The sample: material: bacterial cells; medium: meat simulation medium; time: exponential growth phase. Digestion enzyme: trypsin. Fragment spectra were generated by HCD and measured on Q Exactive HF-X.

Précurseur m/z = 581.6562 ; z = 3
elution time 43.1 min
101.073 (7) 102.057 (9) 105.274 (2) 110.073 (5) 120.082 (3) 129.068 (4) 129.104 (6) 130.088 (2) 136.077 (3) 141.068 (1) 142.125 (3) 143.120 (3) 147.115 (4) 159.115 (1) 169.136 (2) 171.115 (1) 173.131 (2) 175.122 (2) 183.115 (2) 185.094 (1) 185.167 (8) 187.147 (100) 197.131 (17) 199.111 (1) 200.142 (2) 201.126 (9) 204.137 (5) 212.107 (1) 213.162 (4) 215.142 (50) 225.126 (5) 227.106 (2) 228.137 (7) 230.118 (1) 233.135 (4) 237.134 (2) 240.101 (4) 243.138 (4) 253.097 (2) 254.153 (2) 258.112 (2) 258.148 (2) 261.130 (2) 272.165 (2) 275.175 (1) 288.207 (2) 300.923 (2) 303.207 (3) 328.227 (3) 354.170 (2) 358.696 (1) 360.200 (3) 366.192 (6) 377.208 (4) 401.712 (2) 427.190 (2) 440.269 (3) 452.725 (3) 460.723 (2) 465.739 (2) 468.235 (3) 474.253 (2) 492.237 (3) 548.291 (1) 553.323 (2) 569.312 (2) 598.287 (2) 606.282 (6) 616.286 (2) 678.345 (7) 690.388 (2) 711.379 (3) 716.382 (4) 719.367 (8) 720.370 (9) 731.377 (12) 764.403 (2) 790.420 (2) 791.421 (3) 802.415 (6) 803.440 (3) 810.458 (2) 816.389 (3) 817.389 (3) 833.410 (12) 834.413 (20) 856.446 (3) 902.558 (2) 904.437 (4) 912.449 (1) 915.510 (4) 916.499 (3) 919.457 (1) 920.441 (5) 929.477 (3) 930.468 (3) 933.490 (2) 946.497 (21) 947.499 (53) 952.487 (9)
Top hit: QTVDATLVIAPEDSKR, probability 90%
Precursor error: +14.8 ppm
Share of listed intensity explained: 10%
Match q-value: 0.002
Precursor neutral mass: 1741.947 Da
Fragment matches: 101.07 a1, 102.06 imm E, 175.12 y1, 212.11 b2-H2O, 230.12 b2, 366.19 y6 2+, 401.71 y7 2+, 427.19 b4-NH3, 598.29 b6-H2O, 711.38 b7-H2O, 731.38 y6, 802.42 y7, 915.51 y8
Likely interfering peptide: TILNLNDTEK/2 at m/z 580.82, with 147.12 y1, 215.14 b2, 328.23 b3, 377.21 y3, 492.24 y4, 606.28 y5, 719.37 y6, 833.41 y7, 946.50 y8